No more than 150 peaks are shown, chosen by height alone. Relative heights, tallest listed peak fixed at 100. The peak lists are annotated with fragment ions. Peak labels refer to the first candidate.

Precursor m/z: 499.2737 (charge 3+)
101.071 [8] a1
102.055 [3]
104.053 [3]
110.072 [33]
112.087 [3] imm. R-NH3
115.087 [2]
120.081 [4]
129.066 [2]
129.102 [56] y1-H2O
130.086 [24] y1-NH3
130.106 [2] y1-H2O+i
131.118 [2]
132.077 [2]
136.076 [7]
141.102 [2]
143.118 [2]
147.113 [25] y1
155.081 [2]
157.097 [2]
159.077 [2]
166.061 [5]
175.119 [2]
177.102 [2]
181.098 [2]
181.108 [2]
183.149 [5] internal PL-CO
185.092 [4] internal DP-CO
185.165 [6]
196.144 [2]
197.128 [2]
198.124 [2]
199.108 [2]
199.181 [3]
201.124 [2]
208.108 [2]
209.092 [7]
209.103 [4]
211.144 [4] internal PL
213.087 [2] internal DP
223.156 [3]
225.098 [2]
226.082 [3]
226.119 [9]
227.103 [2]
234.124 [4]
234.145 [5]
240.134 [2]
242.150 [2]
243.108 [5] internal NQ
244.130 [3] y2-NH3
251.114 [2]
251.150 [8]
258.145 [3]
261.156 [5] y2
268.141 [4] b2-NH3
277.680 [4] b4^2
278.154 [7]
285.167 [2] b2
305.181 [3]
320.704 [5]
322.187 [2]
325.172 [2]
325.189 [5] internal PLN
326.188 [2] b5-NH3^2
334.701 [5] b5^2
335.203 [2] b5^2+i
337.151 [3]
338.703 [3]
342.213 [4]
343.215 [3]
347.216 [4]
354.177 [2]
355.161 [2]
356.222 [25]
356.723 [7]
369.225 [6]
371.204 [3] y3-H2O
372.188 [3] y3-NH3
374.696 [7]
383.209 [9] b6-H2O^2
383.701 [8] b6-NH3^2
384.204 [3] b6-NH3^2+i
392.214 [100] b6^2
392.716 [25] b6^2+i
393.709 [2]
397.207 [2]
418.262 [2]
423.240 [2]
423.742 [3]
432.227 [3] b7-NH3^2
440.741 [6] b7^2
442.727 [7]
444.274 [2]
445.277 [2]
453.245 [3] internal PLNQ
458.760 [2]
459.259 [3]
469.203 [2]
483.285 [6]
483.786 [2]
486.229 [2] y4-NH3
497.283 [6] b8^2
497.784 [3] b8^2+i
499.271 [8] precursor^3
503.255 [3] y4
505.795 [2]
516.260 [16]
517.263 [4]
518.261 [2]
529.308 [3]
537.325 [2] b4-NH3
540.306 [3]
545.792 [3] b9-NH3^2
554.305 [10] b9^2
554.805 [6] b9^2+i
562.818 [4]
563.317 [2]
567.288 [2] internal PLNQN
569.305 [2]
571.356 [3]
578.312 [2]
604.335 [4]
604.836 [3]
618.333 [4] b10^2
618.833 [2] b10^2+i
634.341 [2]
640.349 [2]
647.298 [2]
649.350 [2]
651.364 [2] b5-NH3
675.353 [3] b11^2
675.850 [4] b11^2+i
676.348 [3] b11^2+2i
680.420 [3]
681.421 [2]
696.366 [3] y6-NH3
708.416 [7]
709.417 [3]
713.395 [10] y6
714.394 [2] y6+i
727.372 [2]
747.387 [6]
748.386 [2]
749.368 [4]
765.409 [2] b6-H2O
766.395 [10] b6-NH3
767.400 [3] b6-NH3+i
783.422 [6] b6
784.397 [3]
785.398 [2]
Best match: QRLRNDPLNQNK
Confidence: 0.99
Lower-ranked matches: -
PTMs: none | Calculated mass: 1494.8015 Da | Mass error: -1.5 ppm | Intensity explained: 53% | Bond coverage: 9 of 11 | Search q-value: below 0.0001 | Residues whose order the peaks leave open: Q1-R2, L3-R4

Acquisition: Organism(s): Mus musculus. Recorded for this sample: fraction: SAX fraction pH 11. Enzyme: trypsin. The data were collected using HCD fragmentation.